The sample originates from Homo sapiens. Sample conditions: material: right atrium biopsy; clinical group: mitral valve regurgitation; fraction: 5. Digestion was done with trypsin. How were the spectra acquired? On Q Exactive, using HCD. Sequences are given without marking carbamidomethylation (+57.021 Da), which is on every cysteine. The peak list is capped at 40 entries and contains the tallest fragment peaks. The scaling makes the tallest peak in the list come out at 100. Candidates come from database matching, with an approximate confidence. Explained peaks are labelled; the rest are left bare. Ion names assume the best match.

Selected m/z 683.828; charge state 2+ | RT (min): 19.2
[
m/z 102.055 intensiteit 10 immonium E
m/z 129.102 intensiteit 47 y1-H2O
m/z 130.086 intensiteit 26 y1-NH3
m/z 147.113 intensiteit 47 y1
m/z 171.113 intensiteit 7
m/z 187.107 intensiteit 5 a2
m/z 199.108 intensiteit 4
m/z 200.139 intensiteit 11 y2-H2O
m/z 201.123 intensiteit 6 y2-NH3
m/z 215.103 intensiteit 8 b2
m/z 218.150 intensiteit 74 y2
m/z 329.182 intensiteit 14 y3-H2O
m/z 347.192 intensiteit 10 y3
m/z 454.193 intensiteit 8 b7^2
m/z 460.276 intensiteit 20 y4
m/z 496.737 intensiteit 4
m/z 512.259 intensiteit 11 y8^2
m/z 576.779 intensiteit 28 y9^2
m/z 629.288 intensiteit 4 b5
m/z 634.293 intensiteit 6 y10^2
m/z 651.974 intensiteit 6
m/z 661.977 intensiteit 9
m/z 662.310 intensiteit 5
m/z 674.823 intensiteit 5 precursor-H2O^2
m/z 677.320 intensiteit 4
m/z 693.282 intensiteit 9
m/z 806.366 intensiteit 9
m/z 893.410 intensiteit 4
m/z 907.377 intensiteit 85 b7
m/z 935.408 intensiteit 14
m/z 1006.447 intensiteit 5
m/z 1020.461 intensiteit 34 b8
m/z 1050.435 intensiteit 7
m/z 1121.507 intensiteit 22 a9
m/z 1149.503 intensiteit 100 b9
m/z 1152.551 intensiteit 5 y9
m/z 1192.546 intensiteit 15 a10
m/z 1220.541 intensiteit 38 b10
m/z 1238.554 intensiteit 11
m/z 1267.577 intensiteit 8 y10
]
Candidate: VDEERYDIEAK (prob. 99%)
Mods: none; Intensity explained: 87%; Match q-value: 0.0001; Residues the ladder does not order: E4-R5, Y6-D7